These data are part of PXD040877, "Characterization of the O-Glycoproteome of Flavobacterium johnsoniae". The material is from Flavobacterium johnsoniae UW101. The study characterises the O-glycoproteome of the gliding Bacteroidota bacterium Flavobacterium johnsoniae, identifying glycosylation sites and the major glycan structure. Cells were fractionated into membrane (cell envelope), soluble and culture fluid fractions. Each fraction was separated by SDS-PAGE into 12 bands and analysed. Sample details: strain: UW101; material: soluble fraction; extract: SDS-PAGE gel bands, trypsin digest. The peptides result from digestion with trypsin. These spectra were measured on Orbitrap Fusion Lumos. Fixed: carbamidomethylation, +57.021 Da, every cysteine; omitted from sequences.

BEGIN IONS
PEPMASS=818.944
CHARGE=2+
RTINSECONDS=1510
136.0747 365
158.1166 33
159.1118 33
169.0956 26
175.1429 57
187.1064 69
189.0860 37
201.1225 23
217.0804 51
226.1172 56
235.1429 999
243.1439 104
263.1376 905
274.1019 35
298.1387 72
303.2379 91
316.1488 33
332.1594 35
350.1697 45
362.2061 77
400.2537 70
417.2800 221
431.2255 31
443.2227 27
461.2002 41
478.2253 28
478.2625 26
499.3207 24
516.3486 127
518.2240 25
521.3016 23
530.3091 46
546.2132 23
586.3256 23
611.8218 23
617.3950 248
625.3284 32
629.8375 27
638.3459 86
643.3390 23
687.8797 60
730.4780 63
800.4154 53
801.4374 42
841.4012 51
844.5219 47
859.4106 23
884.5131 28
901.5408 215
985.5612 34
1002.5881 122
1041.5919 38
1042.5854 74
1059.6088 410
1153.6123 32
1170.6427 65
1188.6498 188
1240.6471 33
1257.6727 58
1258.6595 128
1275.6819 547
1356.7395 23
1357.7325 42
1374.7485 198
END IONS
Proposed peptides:
1. VYVSEGTGNITVNKK(me2) 0.85
2. VYVSEGTGNITVNK(me2)K 0.05
The fragments leave the site open.
Calculated mass: 1635.8832 Da; Share of listed intensity explained: 92%; Backbone bonds with an ion: 13 of 14; Organism: Flavobacterium johnsoniae; Measured neutral mass: 1635.873 Da; Order not fixed by the main ion series: V1-Y2
Matched peaks (best match): 235.1429 is a2, 263.1376 is b2, 1275.6819 is y12, 1059.6088 is y10, 136.0747 is Imm-Y, 617.3950 is y5, 417.2800 is y3, 901.5408 is y8, 1374.7485 is y13, 1188.6498 is y11, 1258.6595 is y12-NH3, 516.3486 is y4, 1002.5881 is y9, 243.1439 is NK internal, 303.2379 is y2, 638.3459 is y12^2, 362.2061 is b3, 1042.5854 is y10-NH3, 298.1387 is VSE-H2O internal, 400.2537 is y3-NH3, 187.1064 is VS internal, 1170.6427 is y11-H2O, 730.4780 is y6, 687.8797 is y13^2, 1257.6727 is y12-H2O, 175.1429 is y1, 217.0804 is SE internal, 844.5219 is y7, 530.3091 is y10^2, 350.1697 is YVS internal, 1357.7325 is y13-NH3, 1041.5919 is y10-H2O, 189.0860 is SE-CO internal, 274.1019 is SEG internal, 332.1594 is YVS-H2O internal, 985.5612 is y9-NH3, 316.1488 is VSE internal, 159.1118 is VS-CO internal, 158.1166 is y1-NH3, 431.2255 is b4-H2O, 884.5131 is y8-NH3, 629.8375 is y12-NH3^2, 169.0956 is VS-H2O internal, 499.3207 is y4-NH3, 201.1225 is TV internal, 1356.7395 is y13-H2O, 521.3016 is y10-H2O^2